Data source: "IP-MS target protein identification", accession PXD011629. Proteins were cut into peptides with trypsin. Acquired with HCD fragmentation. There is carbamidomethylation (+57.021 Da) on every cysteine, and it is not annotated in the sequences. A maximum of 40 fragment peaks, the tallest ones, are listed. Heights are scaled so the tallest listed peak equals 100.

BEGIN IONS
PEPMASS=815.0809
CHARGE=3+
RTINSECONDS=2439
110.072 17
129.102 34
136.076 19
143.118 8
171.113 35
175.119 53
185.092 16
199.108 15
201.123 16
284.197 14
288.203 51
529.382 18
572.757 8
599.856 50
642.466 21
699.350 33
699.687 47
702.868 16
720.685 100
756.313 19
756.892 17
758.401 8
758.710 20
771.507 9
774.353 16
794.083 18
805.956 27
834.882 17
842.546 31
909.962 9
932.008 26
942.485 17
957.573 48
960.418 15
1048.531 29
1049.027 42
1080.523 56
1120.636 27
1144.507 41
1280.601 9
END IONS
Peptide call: LGLPDENKGDM[Oxidation]HYDAEIILKR (0.99)
Mods: oxidation on M11; Formula: C106H171N29O35S; Calculated monoisotopic mass: 2442.2213 Da; Bond coverage: 11 of 20; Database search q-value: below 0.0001; Protein's organism: Homo sapiens; Residues whose order the peaks leave open: L1-G2, P4-E6, N7-D10, M11-H12, I18-K20
Ions assigned: 110.072 -> imm H; 136.076 -> imm Y; 143.118 -> a2; 171.113 -> b2; 175.119 -> y1; 284.197 -> b3; 529.382 -> y4; 642.466 -> y5; 702.868 -> y11^2; 720.685 -> y18^3; 771.507 -> y6; 842.546 -> y7; 909.962 -> y15^2; 957.573 -> y8; 1080.523 -> y18^2; 1120.636 -> y9